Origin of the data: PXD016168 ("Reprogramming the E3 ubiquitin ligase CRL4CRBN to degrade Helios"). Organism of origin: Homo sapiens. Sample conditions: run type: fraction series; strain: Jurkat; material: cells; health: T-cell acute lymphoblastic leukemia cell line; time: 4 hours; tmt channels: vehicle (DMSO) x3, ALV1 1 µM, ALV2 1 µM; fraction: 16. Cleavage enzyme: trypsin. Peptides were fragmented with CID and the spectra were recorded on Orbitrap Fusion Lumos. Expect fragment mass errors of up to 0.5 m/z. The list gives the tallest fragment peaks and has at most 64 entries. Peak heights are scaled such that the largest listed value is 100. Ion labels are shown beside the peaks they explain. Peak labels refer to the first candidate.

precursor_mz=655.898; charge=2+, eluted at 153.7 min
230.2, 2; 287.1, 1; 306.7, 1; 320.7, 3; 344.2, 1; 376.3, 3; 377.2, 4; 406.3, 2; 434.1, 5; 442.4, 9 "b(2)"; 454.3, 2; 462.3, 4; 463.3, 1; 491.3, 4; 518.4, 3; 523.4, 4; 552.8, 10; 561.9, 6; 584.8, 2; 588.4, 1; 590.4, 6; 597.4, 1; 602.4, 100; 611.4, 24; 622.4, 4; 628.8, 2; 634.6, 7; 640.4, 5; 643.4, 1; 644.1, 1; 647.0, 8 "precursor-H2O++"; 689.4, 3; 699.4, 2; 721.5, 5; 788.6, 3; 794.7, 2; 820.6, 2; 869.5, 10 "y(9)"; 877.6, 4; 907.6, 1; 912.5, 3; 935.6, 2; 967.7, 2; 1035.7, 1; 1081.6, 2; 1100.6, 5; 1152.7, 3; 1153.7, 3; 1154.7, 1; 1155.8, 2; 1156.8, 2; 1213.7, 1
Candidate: [TMT6plex]-VLPPSALQSVA
Conf.: 90%
PTMs: a TMT 6/10/11-plex tag on the N-terminus
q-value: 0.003
Organism: Homo sapiens
Observed mass: 1309.781 Da